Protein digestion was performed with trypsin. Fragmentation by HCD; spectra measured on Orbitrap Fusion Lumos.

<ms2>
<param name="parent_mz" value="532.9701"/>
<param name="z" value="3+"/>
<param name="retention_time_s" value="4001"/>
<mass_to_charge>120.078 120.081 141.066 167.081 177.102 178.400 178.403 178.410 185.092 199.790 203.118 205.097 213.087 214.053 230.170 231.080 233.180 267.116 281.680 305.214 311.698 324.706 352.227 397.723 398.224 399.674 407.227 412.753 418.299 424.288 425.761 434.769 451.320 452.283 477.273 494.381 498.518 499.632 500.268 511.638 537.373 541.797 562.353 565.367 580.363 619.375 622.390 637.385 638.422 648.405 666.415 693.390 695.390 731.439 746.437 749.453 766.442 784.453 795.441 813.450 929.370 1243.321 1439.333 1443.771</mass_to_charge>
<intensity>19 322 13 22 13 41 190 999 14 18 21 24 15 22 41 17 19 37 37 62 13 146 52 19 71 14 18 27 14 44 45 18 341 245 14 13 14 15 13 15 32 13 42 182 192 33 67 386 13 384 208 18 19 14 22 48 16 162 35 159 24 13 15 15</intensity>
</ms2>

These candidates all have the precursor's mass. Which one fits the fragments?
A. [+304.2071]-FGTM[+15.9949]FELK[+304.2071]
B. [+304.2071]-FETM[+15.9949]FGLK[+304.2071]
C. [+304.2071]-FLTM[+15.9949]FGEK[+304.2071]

C, which is [+304.2071]-FLTM[+15.9949]FGEK[+304.2071].

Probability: 0.99
Fragment ions: 451.320 is y1 | 580.363 is y2 | 637.385 is y3 | 784.453 is y4 | 452.283 is b1 | 565.367 is b2 | 666.415 is b3 | 813.450 is b4 | 562.353 is y2-H2O | 281.680 is y2-H2O++ | 619.375 is y3-H2O | 766.442 is y4-H2O | 648.405 is b3-H2O | 749.453 is b4-CH4SO | 795.441 is b4-H2O | 424.288 is a1 | 537.373 is a2 | 638.422 is a3 | 511.638 is prec-CH4SO+++ | 177.102 is internal-FG-CO | 205.097 is internal-FG | 120.081 is imm F | 305.214 is whole tag